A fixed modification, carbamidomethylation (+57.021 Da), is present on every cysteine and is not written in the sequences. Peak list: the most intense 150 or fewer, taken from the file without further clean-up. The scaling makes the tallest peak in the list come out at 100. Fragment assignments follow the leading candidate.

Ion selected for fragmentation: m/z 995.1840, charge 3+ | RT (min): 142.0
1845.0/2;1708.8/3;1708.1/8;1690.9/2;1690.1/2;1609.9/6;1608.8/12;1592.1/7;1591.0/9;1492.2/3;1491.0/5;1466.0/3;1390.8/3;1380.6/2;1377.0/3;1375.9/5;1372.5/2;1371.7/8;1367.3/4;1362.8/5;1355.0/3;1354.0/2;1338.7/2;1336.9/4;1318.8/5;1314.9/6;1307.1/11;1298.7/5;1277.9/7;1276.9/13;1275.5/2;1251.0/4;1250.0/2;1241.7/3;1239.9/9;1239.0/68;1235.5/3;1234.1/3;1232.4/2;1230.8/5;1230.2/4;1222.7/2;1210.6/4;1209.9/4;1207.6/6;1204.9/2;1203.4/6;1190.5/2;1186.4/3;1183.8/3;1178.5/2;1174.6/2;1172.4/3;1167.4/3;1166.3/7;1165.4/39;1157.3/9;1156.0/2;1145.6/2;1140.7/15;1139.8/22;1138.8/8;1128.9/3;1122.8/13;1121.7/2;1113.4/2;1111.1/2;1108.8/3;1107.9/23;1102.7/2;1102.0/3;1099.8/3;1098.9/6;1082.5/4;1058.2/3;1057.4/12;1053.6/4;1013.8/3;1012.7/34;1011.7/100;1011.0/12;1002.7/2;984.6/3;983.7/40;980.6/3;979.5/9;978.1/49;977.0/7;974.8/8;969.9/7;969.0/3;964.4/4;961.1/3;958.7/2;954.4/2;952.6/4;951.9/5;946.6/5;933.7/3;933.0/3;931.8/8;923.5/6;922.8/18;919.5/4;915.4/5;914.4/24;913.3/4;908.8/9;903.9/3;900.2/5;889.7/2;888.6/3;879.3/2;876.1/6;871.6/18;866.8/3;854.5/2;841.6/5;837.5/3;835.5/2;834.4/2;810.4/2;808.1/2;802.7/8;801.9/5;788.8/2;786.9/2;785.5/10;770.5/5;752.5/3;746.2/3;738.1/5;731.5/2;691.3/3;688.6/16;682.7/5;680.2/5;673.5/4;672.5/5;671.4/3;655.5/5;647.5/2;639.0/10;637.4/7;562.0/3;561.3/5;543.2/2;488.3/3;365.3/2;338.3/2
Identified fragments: 488.3: y4; 672.5: y6; 785.5: y7; 1011.7: y9; 1139.8: y10; 1276.9: y11; 639.0: y11++; 1375.9: y12; 688.6: y12++; 1491.0: y13; 802.7: y14++; 983.7: y17++; 1057.4: y18++; 1107.9: y19++; 1165.4: y20++; 1239.0: y21++; 1307.1: y22++; 770.5: b6; 871.6: b7; 1380.6: b11; 1608.8: b13; 1708.1: b14; 1845.0: b15; 922.8: b15++; 1122.8: y10-NH3; 974.8: y17-H2O++; 1591.0: b13-H2O; 978.1: b16-H2O++; 1012.7: y9 iso1; 1140.7: y10 iso1; 1277.9: y11 iso1; 1377.0: y12 iso1; 1592.1: b13-H2O iso1; 1609.9: b13 iso1
Best hit: ELEK[Label:13C(6)15N(2)]FDTFTNFLDVHQPELAIVFGR[Label:13C(6)15N(4)] (99%)
Mods: a heavy SILAC label on K4 and a heavy SILAC label on R25 | Molecular formula: C126[13C]12H205N27[15N]6O40 | Calculated monoisotopic mass: 2982.5246 Da | Precursor error: +1.9 ppm | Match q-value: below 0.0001 | Protein match: DEAD-box ATP-dependent RNA helicase CshA (cshA, Q99SH6) | Protein positions: 224-248 | Neutral mass: 2982.530 Da | Stretches of unproven order: E1-E3, T9-F11, P17-E18, A20-I21, V22-R25

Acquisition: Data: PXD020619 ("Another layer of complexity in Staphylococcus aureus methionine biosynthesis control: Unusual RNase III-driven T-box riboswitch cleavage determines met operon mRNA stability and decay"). Taxon: Staphylococcus aureus subsp. aureus str. Newman. Peptides were produced with trypsin as the protease. Fragmentation by CID. Fragment tolerance: 0.5 m/z.